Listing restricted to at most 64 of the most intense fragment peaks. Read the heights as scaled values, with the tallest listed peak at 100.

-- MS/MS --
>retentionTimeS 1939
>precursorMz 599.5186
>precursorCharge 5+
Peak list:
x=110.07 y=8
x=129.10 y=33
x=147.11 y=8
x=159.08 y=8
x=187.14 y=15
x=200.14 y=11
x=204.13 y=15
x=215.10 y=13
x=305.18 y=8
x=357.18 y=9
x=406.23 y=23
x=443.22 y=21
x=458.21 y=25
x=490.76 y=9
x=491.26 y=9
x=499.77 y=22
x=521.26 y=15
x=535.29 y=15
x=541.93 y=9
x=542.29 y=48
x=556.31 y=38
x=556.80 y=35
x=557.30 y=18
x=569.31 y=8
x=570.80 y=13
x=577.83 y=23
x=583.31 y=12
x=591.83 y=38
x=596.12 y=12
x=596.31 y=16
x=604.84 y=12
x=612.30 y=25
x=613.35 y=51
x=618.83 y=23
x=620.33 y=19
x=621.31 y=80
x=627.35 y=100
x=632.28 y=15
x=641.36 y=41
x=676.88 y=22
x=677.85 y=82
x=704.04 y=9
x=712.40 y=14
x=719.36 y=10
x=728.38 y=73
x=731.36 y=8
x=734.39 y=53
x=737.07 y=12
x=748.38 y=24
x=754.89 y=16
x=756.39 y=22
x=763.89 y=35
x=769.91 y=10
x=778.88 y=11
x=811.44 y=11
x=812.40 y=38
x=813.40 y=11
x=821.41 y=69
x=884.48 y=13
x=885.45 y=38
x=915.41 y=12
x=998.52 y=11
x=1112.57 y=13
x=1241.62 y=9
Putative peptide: KGQEVVDKNIAAVDATLENLHQVDTTGK, 99%
Modified residues: none
Precursor error: +3.4 ppm
Share of listed intensity explained: 77%
Backbone bonds with an ion: 23 of 27
Protein: Pyruvate flavodoxin/ferredoxin oxidoreductase domain protein (Amuc_0799, B2UQ98)
Protein positions: 606-633
Species: Akkermansia muciniphila
Annotation:
y1	147.11
y2	204.13
y3	305.18
y4	406.23
y5	521.26
y6	620.33
y7	748.38
y8	885.45
y10	1112.57
y11	1241.62
y11(2+)	621.31
y12(2+)	677.85
y13(2+)	728.38
y14(2+)	763.89
y15(2+)	821.41
b4	443.22
b5	542.29
b6	641.36
b7	756.39
b8	884.48
b9	998.52
b9(2+)	499.77
b10(2+)	556.31
b11(2+)	591.83
b12(2+)	627.35
b13(2+)	676.88
b14(2+)	734.39
b15(2+)	769.91
y1-18	129.10
y7-17	731.36
y11-18(2+)	612.30
y13-18(2+)	719.36
y14-18(2+)	754.89
y15-18(2+)	812.40
b9-18(2+)	490.76
b9-17(2+)	491.26
b11-17(2+)	583.31
b12-17(2+)	618.83
precursor-17(5+)	596.12
int. TG	159.08
int. VD	215.10
int. QEV	357.18
immonium H	110.07

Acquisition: The origin of the sample is Akkermansia muciniphila ATCC BAA-835. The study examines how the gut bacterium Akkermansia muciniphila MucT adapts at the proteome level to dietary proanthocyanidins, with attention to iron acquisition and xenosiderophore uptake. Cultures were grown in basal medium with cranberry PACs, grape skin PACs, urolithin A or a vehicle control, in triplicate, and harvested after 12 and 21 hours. Experimental condition: strain: MucT (ATCC BAA-835); material: cells; medium: basal medium; treatment: vehicle control; time: 12 h. Digestion was done with trypsin. Which instrument and fragmentation? Orbitrap Exploris 480 and HCD.